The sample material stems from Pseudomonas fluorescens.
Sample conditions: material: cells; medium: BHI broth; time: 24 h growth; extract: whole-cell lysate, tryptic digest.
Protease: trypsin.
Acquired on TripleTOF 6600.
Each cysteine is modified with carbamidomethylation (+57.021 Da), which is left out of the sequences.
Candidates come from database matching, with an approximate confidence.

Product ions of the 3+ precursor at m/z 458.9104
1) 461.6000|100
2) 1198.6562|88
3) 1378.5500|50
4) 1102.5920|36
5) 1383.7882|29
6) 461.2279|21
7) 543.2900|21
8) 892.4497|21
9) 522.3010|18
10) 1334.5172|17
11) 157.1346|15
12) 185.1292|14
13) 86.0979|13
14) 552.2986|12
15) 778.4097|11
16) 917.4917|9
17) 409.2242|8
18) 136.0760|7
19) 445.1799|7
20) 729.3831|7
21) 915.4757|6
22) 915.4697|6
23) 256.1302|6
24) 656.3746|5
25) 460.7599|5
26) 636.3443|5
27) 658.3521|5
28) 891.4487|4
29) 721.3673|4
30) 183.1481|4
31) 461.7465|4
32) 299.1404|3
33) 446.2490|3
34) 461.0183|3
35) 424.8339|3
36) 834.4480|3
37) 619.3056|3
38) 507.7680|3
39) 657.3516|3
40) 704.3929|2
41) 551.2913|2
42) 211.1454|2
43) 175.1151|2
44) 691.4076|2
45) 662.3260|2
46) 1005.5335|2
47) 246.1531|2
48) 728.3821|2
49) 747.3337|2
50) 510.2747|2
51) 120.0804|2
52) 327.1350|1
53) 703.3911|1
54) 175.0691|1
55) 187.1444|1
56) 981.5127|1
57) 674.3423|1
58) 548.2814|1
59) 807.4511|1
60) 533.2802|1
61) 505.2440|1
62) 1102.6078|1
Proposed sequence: SSVPIYAFTPHR (0.90)
Modifications: none
Chemical formula: C64H95N17O17
Calculated monoisotopic mass: 1373.7092 Da
Intensity explained: 8%
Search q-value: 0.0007
Ions assigned: {"immonium L/I": 86.0979, "immonium F": 120.0804, "immonium Y": 136.0760, "b2": 175.0691, "y1": 175.1151, "b3-H2O": 256.1302, "y3": 409.2242, "y4": 510.2747, "y9 2+": 551.2913, "y5": 657.3516, "y6": 728.3821, "y7": 891.4487}